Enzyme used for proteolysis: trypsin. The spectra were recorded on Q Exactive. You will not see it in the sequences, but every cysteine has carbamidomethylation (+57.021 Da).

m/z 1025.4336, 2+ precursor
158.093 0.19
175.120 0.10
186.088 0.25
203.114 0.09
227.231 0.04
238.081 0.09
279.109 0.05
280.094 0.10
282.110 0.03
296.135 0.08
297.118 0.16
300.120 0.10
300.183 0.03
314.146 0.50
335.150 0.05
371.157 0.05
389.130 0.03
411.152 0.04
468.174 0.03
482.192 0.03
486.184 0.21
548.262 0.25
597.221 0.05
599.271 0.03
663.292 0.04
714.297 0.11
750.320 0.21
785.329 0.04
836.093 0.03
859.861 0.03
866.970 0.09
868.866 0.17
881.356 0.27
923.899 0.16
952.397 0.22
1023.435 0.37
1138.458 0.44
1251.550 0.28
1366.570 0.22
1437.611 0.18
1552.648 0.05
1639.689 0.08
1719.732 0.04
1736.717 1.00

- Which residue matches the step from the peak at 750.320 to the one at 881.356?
  Spacing 131.036 -> methionine (M), residue mass 131.040.

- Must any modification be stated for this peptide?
  No, none.

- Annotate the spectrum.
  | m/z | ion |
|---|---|
| 175.120 | y1 |
| 335.150 | y2 |
| 548.262 | y4 |
| 663.292 | y5 |
| 750.320 | y6 |
| 881.356 | y7 |
| 952.397 | y8 |
| 1023.435 | y9 |
| 1138.458 | y10 |
| 1251.550 | y11 |
| 1366.570 | y12 |
| 1437.611 | y13 |
| 1552.648 | y14 |
| 1639.689 | y15 |
| 1736.717 | y16 |
| 868.866 | y16²⁺ |
| 186.088 | b2 |
| 314.146 | b3 |
| 859.861 | y16-H2O²⁺ |
| 923.899 | y17-H2O²⁺ |
| 296.135 | b3-H2O |
| 297.118 | b3-NH3 |
| 158.093 | a2 |
| 282.110 | int. PSD-H2O |
| 300.120 | int. PSD |
| 371.157 | int. PSDA |
| 389.130 | int. SDAD |
| 486.184 | int. PSDAD |
| 599.271 | int. PSDADI |

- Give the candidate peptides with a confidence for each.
  NAQPSDADIDAAMSDNVCR
Chance of being right: 99%